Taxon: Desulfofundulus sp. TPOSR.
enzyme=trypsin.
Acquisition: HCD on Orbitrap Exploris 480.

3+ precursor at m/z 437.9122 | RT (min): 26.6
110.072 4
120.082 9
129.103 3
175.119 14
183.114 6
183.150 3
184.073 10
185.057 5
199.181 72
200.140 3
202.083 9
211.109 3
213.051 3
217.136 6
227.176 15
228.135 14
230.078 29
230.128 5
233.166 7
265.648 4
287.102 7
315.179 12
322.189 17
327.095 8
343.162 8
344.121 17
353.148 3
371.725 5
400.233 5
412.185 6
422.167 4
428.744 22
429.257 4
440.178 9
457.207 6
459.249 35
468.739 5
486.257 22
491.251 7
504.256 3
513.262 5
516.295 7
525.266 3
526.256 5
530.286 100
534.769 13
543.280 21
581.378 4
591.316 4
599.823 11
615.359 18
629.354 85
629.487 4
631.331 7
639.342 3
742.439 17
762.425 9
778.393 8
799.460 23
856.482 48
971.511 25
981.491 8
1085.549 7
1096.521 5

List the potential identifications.
ILNDGGLVAHFR - 99%

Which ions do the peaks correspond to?
110.072	H immonium
120.082	F immonium
175.119	y1+
199.181	a2+
200.140	internal LN-CO
202.083	internal ND-CO
227.176	b2+
228.135	internal LN
230.078	internal ND
230.128	y3++
265.648	y4++
287.102	internal NDG
315.179	y5++
322.189	y2+
343.162	internal LND
344.121	internal NDGG
371.725	y6++
400.233	y7++
428.744	y8++
459.249	y3+
486.257	y9++
530.286	y4+
534.769	y10-NH3++
543.280	y10++
599.823	y11++
629.354	y5+
742.439	y6+
799.460	y7+
856.482	y8+
971.511	y9+
1085.549	y10+

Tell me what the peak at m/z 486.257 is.
m/z 486.257 represents y9++, namely the last 9 residues (DGGLVAHFR), charge 2+.

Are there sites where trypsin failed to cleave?
It has none.

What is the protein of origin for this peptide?
3-isopropylmalate dehydratase small subunit (leuD, A0A1M6IT39, Desulfofundulus thermosubterraneus), residues 147 to 158.